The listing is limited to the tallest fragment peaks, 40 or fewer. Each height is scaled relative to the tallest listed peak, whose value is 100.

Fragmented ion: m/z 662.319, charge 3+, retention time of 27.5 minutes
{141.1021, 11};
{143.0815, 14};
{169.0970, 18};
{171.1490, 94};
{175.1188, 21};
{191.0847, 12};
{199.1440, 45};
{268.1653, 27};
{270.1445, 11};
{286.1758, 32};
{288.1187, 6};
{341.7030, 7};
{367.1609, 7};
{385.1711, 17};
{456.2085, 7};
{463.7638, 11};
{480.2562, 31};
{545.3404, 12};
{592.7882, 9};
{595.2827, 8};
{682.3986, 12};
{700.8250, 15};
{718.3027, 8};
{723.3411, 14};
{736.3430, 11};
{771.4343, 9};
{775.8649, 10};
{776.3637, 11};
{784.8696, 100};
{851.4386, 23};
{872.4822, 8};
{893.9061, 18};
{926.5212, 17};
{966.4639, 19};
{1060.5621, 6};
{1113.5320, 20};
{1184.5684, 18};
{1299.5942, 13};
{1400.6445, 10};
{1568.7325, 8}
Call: VVSMPATDAFDKQDAAYR 99%
Chemical formula: C86H133N23O29S
Explained intensity: 85%
Backbone bonds with an ion: 14 of 17
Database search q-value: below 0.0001
Precursor neutral mass: 1983.935 Da
Labelled peaks: {"141.1021": "int. PA-CO", "143.0815": "int. AA", "169.0970": "int. PA", "171.1490": "a2+", "175.1188": "y1+", "199.1440": "b2+", "268.1653": "b3-H2O+", "270.1445": "int. PAT", "286.1758": "b3+", "288.1187": "int. ATD", "385.1711": "int. PATD", "456.2085": "int. PATDA", "480.2562": "y4+", "592.7882": "y10++", "595.2827": "y5+", "700.8250": "y12++", "723.3411": "y6+", "736.3430": "y13++", "775.8649": "y14-H2O++", "776.3637": "y14-NH3++", "784.8696": "y14++", "851.4386": "y7+", "893.9061": "y16++", "966.4639": "y8+", "1113.5320": "y9+", "1184.5684": "y10+", "1299.5942": "y11+", "1400.6445": "y12+", "1568.7325": "y14+"}
Looks chimeric with: RAISLTTETSPFHSIAVR (3+), giving y5+ 545.3404, y6+ 682.3986, b8+ 872.4822, y8+ 926.5212, b10+ 1060.5621

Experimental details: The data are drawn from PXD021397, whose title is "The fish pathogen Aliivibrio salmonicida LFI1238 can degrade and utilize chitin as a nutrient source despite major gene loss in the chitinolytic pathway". The material is from Aliivibrio salmonicida LFI1238. Recorded for this sample: strain: LFI1238; medium: minimal medium with 1% beta-chitin as sole carbon source; time: mid-exponential phase. Digest: trypsin. Instrument used: Q Exactive. Fragmentation used: HCD.